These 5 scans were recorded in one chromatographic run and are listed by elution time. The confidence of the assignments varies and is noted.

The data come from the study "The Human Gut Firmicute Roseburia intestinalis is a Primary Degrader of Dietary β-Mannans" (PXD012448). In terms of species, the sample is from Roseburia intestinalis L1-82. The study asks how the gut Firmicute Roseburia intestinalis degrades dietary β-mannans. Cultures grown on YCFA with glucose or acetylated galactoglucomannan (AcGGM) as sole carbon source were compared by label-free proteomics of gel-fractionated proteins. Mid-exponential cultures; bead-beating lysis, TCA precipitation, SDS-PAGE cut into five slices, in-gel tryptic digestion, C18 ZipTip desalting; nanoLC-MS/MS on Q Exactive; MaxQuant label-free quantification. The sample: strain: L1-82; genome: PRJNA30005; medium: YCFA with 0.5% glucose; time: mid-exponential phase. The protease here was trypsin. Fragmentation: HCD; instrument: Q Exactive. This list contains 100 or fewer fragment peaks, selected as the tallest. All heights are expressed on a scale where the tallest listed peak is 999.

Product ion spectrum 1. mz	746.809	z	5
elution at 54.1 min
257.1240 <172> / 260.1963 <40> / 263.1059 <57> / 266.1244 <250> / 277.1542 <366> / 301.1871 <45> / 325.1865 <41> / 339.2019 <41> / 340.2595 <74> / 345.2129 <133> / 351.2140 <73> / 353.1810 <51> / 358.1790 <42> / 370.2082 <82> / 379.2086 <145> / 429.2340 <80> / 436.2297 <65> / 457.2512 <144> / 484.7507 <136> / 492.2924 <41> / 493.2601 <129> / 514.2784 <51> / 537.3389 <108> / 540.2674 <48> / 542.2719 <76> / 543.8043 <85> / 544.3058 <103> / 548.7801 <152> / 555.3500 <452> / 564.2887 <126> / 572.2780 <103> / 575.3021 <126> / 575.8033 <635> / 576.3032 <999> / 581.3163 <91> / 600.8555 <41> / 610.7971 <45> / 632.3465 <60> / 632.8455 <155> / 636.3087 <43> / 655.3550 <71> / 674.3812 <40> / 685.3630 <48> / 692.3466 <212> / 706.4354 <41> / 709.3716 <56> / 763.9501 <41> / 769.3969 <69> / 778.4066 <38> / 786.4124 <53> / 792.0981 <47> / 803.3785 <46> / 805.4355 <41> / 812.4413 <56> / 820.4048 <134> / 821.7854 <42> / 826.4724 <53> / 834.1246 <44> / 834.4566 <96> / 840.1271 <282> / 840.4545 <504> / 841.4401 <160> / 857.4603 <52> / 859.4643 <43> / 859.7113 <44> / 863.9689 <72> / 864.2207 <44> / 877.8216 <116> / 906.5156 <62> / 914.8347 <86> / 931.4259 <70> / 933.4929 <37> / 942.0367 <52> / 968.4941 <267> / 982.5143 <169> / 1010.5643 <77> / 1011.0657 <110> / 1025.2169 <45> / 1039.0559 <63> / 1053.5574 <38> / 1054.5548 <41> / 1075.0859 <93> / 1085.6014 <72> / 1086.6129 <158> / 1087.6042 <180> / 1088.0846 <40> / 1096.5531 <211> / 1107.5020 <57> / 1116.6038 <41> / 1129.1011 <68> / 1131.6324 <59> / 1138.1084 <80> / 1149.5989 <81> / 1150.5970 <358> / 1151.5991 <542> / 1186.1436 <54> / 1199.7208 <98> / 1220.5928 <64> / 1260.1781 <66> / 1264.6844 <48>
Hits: {"YLAGHLGGAQQLGAQIEHNEIDLVIFLRDPLTPK isolated at M+3": "80%", "YLAGHLGGAQQLGAQ[+0.9840]IEHNEIDLVIFLRDPLTPK isolated at M+2": "20%"}
Observed mass: 3729.009 Da (M+3 peak)
Fragment ions (first sequence):
- 840.4545: y22+++ iso1
- 555.3500: y5+
- 277.1542: b2+
- 840.1271: y22+++
- 968.4941: b10+
- 266.1244: internal AGH
- 1096.5531: b11+
- 257.1240: internal GAQ
- 548.7801: b11++
- 379.2086: internal LAGH
- 484.7507: b10++
- 345.2129: y3+
- 877.8216: y23+++
- 1011.0657: y17++ iso1
- 537.3389: y5-H2O+
- 1199.7208: y10+
- 1075.0859: y18++
- 370.2082: internal QQL
- 1010.5643: y17++
- 542.2719: b5+
- 655.3550: b6+
- 769.3969: b8+
- 1131.6324: y19++
- 826.4724: y7+
- 942.0367: y16++
- 514.2784: a5+
- 540.2674: b11-NH3++
- 763.9501: y13++
- 706.4354: y12++

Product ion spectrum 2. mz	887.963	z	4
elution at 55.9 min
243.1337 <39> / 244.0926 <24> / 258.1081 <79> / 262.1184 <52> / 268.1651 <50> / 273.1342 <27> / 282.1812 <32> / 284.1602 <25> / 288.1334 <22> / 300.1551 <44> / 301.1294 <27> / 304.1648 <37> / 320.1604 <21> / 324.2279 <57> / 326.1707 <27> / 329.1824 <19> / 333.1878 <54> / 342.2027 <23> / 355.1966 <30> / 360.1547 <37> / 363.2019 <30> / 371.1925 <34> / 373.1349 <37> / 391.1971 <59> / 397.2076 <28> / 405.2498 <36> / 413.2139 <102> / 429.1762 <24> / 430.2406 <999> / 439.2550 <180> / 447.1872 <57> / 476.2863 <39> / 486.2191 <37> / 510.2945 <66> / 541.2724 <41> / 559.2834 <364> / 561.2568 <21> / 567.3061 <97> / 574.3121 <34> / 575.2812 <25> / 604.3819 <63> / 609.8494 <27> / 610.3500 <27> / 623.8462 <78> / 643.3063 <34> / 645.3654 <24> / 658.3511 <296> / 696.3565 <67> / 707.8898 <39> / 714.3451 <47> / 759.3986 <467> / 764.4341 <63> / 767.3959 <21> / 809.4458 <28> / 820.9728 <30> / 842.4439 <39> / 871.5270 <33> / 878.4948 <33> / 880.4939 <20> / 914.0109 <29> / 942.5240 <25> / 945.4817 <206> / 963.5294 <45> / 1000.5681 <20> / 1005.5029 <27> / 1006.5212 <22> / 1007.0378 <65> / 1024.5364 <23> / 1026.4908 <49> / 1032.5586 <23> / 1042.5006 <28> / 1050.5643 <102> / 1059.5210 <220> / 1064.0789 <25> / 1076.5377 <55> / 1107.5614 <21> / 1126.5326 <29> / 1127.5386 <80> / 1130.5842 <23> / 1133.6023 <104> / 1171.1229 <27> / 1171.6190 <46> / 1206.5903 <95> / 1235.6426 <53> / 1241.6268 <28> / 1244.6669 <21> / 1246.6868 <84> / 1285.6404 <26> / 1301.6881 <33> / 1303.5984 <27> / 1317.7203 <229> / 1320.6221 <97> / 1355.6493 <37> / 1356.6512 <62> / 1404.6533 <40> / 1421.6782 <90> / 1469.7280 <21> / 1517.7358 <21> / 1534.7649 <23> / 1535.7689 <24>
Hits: {"IKYAKPDFSPVAPLLDAGELTNFNWTVEPGTR isolated at M+2": "99%"}
Chemical formula: C164H248N40O48
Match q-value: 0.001
Observed mass: 3547.823 Da (M+2 peak)
Fragment ions:
- 430.2406: y4+
- 759.3986: y7+
- 559.2834: y5+
- 658.3511: y6+
- 1317.7203: b12+
- 1059.5210: y9+
- 945.4817: y8+
- 439.2550: internal PLLD
- 1050.5643: b9+
- 413.2139: y4-NH3+
- 1320.6221: y11+
- 1206.5903: y10+
- 1421.6782: y12+
- 1246.6868: b11+
- 258.1081: internal AGE
- 623.8462: b11++
- 510.2945: internal PLLDA
- 1007.0378: b19++
- 604.3819: b5+
- 764.4341: b14++
- 324.2279: internal PLL
- 447.1872: internal PDFS
- 333.1878: y3+
- 1235.6426: b23-H2O++
- 262.1184: internal NF
- 268.1651: internal PVA
- 1171.6190: b22++ iso1
- 963.5294: b8+
- 300.1551: internal LDA
- 541.2724: y5-H2O+
- 1404.6533: y12-NH3+
- 476.2863: b4+
- 243.1337: internal EL
- 707.8898: b13++
- 360.1547: internal PDF
- 373.1349: internal DAGE
- 405.2498: b3+
- 371.1925: internal AGEL
- 643.3063: internal PDFSPV
- 574.3121: b10++
- 878.4948: b16++
- 1301.6881: b24++
- 282.1812: internal APL
- 363.2019: internal KYA
- 355.1966: internal SPVA
- 820.9728: b15++
- 914.0109: b17++
- 1042.5006: y9-NH3+
- 326.1707: internal VEP
- 1171.1229: b22++
- 273.1342: internal NW-CO
- 301.1294: internal NW
- 1303.5984: y11-NH3+
- 284.1602: internal SPV
- 942.5240: b18++
- 244.0926: internal DAG
- 1535.7689: y13+ iso1
- 1534.7649: y13+
- 1130.5842: b10-NH3+
- 342.2027: internal LLD
- 1032.5586: b9-H2O+
- 288.1334: internal WT
- 1244.6669: b23++
- 1517.7358: y13-NH3+
- 329.1824: internal LTN

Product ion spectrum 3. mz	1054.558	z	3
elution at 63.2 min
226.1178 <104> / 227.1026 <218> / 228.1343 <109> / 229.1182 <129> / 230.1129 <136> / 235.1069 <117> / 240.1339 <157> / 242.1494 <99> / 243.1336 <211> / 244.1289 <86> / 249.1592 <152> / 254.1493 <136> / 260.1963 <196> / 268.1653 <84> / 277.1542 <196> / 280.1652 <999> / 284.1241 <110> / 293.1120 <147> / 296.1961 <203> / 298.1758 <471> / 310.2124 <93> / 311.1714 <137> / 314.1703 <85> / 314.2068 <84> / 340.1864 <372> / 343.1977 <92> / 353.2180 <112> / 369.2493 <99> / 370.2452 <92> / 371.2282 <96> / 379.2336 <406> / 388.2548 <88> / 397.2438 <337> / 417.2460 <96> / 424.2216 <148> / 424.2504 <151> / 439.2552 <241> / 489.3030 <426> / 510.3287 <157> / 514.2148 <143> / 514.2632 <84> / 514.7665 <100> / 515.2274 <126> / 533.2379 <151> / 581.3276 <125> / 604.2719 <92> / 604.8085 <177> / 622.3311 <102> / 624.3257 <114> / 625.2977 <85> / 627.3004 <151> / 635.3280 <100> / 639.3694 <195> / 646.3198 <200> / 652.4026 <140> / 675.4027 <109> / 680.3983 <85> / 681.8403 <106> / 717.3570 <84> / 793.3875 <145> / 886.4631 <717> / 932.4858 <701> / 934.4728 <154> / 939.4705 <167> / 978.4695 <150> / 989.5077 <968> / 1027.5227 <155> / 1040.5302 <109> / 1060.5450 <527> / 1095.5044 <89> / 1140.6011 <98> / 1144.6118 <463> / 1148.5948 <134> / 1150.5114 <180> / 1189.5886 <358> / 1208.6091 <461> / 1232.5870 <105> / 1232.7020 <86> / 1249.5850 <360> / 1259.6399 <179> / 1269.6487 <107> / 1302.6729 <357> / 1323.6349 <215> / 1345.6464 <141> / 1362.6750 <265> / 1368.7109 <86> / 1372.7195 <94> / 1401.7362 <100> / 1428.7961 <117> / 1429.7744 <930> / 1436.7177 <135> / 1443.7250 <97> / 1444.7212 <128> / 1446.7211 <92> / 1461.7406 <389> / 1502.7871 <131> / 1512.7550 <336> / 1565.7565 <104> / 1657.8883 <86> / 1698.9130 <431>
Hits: {"VGM[+15.9949]TQIFNADGVLVPVTVLEAGPC[+57.0215]SVTQIK isolated at M+2": "99%"}
Chemical formula: C139H231N35O44S2
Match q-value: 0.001
Observed mass: 3160.652 Da (M+2 peak)
Fragment ions:
- 280.1652: internal PVT-H2O
- 989.5077: y9+
- 932.4858: y8+
- 1060.5450: y10+
- 298.1758: internal PVT
- 1698.9130: y16+
- 489.3030: y4+
- 1461.7406: b14+
- 1249.5850: b12+
- 1189.5886: y11+
- 1302.6729: y12+
- 397.2438: internal VPVT
- 1362.6750: b13+
- 296.1961: internal VPV
- 646.3198: b6+
- 260.1963: y2+
- 639.3694: internal PVTVLE
- 1150.5114: b11+
- 240.1339: b3-CH4SO+
- 510.3287: internal PVTVL
- 533.2379: b5+
- 978.4695: b9+
- 793.3875: b7+
- 1345.6464: b13-NH3+
- 1502.7871: y14+
- 1444.7212: b14-NH3+
- 515.2274: b5-H2O+
- 675.4027: y6+
- 226.1178: internal AGP
- 1401.7362: y13+
- 369.2493: internal GVLV
- 1443.7250: b14-H2O+
- 371.2282: y3-NH3+
- 310.2124: internal LVP
- 370.2452: y3-H2O+
- 343.1977: internal TQI
- 388.2548: y3+
- 314.1703: internal LEA
- 314.2068: internal TVL

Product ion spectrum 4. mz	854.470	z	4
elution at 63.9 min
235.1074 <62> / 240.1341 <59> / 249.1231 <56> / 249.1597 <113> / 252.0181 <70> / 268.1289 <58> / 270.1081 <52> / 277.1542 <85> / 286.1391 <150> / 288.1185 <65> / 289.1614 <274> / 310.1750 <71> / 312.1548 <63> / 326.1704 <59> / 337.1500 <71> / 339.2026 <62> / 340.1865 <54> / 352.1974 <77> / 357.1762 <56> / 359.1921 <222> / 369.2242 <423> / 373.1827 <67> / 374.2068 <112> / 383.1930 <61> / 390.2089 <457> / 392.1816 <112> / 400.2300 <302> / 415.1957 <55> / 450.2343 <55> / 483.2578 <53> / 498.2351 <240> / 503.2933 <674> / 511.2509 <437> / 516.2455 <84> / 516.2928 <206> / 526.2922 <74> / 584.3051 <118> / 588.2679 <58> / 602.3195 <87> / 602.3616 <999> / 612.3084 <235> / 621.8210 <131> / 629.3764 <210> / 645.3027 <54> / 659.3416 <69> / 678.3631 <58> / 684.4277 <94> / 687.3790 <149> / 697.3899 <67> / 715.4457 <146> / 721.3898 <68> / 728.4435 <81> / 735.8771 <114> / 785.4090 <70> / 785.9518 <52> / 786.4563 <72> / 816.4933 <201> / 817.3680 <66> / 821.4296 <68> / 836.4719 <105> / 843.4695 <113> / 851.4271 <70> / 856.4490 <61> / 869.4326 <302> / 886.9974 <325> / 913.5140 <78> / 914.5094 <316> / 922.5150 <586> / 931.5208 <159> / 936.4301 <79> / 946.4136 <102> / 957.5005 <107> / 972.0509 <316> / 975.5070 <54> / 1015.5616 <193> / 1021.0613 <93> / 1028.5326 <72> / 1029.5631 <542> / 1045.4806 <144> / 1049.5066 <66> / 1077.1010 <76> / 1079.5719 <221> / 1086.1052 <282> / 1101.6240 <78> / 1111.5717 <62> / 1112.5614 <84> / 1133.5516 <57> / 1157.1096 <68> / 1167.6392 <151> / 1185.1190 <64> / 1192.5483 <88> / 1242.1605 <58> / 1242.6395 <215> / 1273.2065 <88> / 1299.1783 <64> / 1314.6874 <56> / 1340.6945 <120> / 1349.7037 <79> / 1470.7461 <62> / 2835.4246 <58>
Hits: {"TKEPGALGDPLYLDVATTLREAGLDTIVLTGGR isolated at M+2": "99%"}
Chemical formula: C150H250N40O50
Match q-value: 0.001
Observed mass: 3413.851 Da (M+2 peak)
Fragment ions:
- 602.3616: y6+
- 503.2933: y5+
- 922.5150: y18++
- 1029.5631: y20++
- 390.2089: y4+
- 511.2509: internal PGALGD
- 886.9974: y17++
- 914.5094: y9-H2O+ iso1
- 972.0509: y19++
- 869.4326: b9+
- 1086.1052: y21++
- 289.1614: y3+
- 359.1921: b3+
- 1079.5719: b11+
- 1242.6395: b12+
- 816.4933: y8+
- 931.5208: y9+
- 1167.6392: y22++
- 286.1391: internal LGD
- 715.4457: y7+
- 621.8210: b12++
- 1340.6945: b26-H2O++
- 584.3051: b6+
- 735.8771: b14++
- 249.1597: internal LY-CO
- 374.2068: internal PLY
- 392.1816: internal YLD
- 836.4719: y16++
- 602.3195: internal PLYLD
- 277.1542: internal LY
- 1349.7037: b26++
- 913.5140: y9-H2O+
- 1101.6240: y11+
- 1077.1010: y21-H2O++
- 786.4563: y15++ iso1
- 785.4090: b15++
- 851.4271: b9-H2O+
- 373.1827: y4-NH3+
- 697.3899: b7+
- 1299.1783: b25++
- 1185.1190: b23++
- 339.2026: internal PGAL
- 1470.7461: b14+
- 383.1930: internal LGDP
- 326.1704: internal DPL
- 678.3631: b13++
- 357.1762: internal ALGD
- 785.9518: y15++
- 270.1081: internal GDP

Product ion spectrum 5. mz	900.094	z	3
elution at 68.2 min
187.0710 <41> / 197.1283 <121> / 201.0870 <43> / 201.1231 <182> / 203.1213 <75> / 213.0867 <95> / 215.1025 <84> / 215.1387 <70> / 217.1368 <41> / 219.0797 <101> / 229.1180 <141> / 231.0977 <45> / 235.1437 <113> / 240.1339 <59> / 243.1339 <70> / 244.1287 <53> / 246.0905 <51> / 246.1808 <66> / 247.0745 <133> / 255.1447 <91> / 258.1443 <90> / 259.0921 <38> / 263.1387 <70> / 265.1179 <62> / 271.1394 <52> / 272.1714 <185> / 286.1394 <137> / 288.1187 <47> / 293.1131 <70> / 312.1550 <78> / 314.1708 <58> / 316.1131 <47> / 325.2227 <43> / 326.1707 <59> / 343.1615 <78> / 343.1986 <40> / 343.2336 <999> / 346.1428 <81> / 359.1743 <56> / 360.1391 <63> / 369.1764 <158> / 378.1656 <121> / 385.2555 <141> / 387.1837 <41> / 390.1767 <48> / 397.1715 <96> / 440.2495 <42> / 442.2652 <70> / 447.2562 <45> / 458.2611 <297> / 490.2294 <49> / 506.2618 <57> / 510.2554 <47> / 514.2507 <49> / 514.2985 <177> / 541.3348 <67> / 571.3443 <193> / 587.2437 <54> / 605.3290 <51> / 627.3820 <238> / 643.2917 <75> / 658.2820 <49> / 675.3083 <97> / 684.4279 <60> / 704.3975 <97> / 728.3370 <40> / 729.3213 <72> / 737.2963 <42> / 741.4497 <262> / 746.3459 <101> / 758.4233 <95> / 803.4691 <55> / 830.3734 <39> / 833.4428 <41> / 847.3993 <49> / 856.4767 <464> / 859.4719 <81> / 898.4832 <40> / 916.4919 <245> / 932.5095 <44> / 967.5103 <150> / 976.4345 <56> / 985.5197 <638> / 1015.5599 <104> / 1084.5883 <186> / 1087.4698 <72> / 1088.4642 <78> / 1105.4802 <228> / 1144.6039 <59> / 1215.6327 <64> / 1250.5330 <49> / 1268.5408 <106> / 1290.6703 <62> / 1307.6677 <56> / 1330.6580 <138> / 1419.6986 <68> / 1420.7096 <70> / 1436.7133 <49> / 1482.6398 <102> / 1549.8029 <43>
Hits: {"DGIGFNAATEEYVDMVEN[+0.9840]GILDPVK isolated at M+1": "90%"}
Chemical formula: C118H181N27O43S
Observed mass: 2697.260 Da (M+1 peak)
Fragment ions:
- 343.2336: y3+
- 985.5197: y9+
- 856.4767: y8+
- 458.2611: y4+
- 741.4497: y7+
- 1105.4802: b11+
- 571.3443: y5+
- 1084.5883: y10+
- 201.1231: internal VE-CO
- 967.5103: y9-H2O+
- 229.1180: internal VE
- 1330.6580: y12+
- 286.1394: b3+
- 247.0745: internal DM
- 197.1283: internal PV
- 378.1656: internal YVD
- 235.1437: internal YV-CO
- 1268.5408: b12+
- 1482.6398: b14+
- 746.3459: b8+
- 219.0797: internal DM-CO
- 675.3083: b7+
- 213.0867: internal DP
- 258.1443: a3+
- 215.1025: internal VD
- 346.1428: internal VDM
- 312.1550: internal DPV
- 1088.4642: b11-H2O+ iso1
- 343.1615: b4+
- 729.3213: b8-NH3+
- 1087.4698: b11-H2O+
- 293.1131: internal EY
- 263.1387: internal YV
- 246.1808: y2+
- 1215.6327: y11+
- 360.1391: internal TEE
- 265.1179: internal EY-CO
- 684.4279: y6+
- 326.1707: internal LDP
- 976.4345: b10+
- 587.2437: b6-NH3+
- 244.1287: internal AAT
- 658.2820: b7-NH3+
- 1250.5330: b12-H2O+
- 490.2294: b5+
- 847.3993: b9+
- 390.1767: internal GFNA
- 231.0977: internal TE
- 325.2227: y3-H2O+
- 440.2495: y4-H2O+
- 728.3370: b8-H2O+
- 830.3734: b9-NH3+
- 259.0921: internal EE